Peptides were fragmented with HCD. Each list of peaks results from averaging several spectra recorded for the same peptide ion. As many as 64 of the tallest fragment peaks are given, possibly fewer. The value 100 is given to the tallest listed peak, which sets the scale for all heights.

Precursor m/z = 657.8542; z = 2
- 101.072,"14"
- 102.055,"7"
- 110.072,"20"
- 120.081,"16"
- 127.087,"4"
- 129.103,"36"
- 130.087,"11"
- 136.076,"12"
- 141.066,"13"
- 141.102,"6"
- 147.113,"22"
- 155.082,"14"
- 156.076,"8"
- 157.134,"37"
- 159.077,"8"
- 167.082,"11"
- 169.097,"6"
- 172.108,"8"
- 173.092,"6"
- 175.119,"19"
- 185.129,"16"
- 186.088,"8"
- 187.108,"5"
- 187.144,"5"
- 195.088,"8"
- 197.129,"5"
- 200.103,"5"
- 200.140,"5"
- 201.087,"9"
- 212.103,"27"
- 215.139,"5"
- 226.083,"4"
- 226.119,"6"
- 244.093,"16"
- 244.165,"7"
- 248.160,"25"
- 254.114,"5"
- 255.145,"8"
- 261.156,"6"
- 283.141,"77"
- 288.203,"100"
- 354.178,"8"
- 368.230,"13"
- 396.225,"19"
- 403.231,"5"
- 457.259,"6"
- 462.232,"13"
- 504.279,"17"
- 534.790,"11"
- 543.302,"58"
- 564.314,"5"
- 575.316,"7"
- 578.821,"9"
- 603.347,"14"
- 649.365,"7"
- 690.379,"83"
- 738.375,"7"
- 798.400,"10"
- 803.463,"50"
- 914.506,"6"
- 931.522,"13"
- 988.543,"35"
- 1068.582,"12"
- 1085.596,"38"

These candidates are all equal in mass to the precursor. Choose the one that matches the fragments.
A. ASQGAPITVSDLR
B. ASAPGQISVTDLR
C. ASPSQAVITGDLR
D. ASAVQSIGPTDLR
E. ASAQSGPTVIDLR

B
For the b and y ions, the match counts are 7 for A, 13 for B, 5 for C, 8 for D and 7 for E.

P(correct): 99%
Annotation:
101.072: imm. Q
127.087: internal-PG-CO
141.066: b2-H2O
141.102: internal-AP-CO
155.082: internal-PG
159.077: b2
169.097: internal-AP
175.119: y1
186.088: internal-GQ
187.108: internal-SV
212.103: b3-H2O
226.119: internal-APG
283.141: internal-PGQ
288.203: y2
354.178: internal-APGQ
396.225: internal-PGQI
403.231: y3
457.259: y8-H2O++
504.279: y4
534.790: y10-NH3++
543.302: y10++
578.821: y11++
603.347: y5
690.379: y6
803.463: y7
931.522: y8
988.543: y9
1085.596: y10